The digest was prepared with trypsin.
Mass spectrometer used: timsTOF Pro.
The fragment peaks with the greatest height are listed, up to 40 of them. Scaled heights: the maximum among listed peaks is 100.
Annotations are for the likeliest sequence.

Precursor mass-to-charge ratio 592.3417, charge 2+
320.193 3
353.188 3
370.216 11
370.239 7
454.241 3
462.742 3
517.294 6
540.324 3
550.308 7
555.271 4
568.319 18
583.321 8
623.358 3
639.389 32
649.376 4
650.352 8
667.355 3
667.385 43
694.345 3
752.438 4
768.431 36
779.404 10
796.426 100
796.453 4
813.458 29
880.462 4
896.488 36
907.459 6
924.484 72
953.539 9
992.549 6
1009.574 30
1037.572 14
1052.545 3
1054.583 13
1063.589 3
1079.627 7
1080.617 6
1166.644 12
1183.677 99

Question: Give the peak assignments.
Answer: 517.294 y4, 370.216 b3, 568.319 b5, 667.385 b6, 796.426 b7, 924.484 b8, 462.742 b8^2, 1037.572 b9, 796.453 y7-H2O, 953.539 y8-NH3, 353.188 b3-NH3, 550.308 b5-H2O, 649.376 b6-H2O, 650.352 b6-NH3, 779.404 b7-NH3, 907.459 b8-NH3, 540.324 a5, 639.389 a6, 768.431 a7, 896.488 a8, 1009.574 a9, 1183.677 prec, 555.271 int(PTVEQ)

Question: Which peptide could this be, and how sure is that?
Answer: NVRPTVEQLK
Chance of being right: 99%
Other candidates: -

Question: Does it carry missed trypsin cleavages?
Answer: No, none.

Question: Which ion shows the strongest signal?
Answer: m/z 796.426 represents b7, namely the first 7 residues (NVRPTVE), charge 1+.